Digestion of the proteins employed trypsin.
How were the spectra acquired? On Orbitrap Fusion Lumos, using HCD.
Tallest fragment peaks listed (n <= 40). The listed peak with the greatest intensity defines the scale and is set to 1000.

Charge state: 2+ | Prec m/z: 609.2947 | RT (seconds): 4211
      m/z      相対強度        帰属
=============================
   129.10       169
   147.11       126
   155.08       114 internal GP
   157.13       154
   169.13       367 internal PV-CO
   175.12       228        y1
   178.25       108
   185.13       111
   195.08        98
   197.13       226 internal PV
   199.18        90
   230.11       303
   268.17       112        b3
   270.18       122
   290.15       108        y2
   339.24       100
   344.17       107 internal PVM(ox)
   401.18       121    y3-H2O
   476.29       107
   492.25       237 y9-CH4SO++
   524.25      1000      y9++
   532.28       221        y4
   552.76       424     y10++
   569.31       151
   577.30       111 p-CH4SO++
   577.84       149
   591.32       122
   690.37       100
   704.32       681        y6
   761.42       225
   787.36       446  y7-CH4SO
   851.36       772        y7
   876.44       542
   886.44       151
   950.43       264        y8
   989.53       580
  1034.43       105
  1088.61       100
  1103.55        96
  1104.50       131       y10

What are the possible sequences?
LGPVM(ox)GDLEDR
How sure: secure

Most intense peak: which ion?
m/z 524.25 corresponds to y9++, i.e. the last 9 residues (PVMGDLEDR), charge 2+.

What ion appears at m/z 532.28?
It is y4 at m/z 532.28: the last 4 residues (LEDR), charge 1+.

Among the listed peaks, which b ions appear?
b3.